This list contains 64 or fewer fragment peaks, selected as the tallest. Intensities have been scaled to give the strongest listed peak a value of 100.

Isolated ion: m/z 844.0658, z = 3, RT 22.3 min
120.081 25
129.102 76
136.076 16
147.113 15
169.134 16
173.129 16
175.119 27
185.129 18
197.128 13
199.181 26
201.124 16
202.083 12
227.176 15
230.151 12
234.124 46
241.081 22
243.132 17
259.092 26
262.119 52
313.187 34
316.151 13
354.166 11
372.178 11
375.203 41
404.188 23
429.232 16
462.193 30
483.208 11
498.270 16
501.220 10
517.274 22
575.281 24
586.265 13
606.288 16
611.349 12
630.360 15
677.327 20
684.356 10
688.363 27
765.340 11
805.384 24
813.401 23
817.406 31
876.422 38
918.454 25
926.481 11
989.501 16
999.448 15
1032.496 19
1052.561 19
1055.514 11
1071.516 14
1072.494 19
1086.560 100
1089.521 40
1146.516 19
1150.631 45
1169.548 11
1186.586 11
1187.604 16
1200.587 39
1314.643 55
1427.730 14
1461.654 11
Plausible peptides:
  IAQLEEELEE(-h2o)EQSNM(ox)ELLNDR	0.20
  IAQLEEELEEE(-h2o)QSNM(ox)ELLNDR	0.20
  IAQLEEELEEEQS(-h2o)NM(ox)ELLNDR	0.20
  IAQLEEELEEEQSNM(ox)E(-h2o)LLNDR	0.20
  anything else	0.20
Localization is not certain.
Taxon: Mus musculus | Precursor neutral mass: 2529.176 Da
Peak assignments, assuming the first:
313.187 → b3
175.119 → y1
813.401 → b7
404.188 → y3
517.274 → y4
185.129 → b2
630.360 → y5
926.481 → b8
684.356 → b6

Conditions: Material from Mus musculus was analysed. The sample: material: bone marrow-derived macrophages; genotype: Asc knockout; treatment: LPS plus ATP; dose: LPS 500 ng/mL, ATP 5 mM; extract: anti-ASC immunoprecipitation. Proteins were digested with trypsin. The instrument in this experiment was Q Exactive HF; ions were fragmented by HCD.